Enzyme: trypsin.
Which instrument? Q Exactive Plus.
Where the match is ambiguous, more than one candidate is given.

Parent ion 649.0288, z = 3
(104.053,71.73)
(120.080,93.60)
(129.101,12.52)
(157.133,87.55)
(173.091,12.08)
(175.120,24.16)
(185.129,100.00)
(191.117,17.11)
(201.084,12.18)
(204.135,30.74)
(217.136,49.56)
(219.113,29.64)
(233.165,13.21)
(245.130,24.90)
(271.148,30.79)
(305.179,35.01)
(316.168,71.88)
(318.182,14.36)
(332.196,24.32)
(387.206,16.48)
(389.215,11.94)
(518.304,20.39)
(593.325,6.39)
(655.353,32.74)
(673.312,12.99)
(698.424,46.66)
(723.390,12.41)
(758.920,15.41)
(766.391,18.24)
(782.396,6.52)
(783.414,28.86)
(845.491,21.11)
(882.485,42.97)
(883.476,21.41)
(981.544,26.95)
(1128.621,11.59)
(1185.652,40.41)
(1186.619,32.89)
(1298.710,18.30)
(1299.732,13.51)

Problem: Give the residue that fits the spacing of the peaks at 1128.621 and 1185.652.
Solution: The residue matching the gap of 57.031 is glycine (G), residue mass 57.021.

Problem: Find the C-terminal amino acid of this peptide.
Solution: Lysine [K].

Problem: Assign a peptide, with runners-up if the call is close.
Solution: LAMLAFLGFVVQHNVTGK (confident, 99%)

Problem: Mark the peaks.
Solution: 185.129 -> b2 | 120.080 -> imm F | 157.133 -> a2 | 316.168 -> b3 | 104.053 -> imm M | 217.136 -> internal ML-28 | 882.485 -> y8 | 1185.652 -> y11 | 305.179 -> y3 | 655.353 -> y6 | 204.135 -> y2 | 219.113 -> internal AF | 783.414 -> y7 | 981.544 -> y9 | 245.130 -> internal ML | 332.196 -> internal LAF | 1298.710 -> y12 | 766.391 -> y7-17 | 191.117 -> internal AF-28 | 387.206 -> internal AMLA | 758.920 -> y14^2+ | 318.182 -> internal FLG | 129.101 -> y1-18 | 723.390 -> y13^2+ | 1128.621 -> y10 | 593.325 -> y11^2+

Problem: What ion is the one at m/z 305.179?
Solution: m/z 305.179 = y3; the last 3 residues (TGK), charge 1+.

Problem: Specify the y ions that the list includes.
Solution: y2, y3, y6, y7, y8, y9, y10, y11, y12, y13 and y14.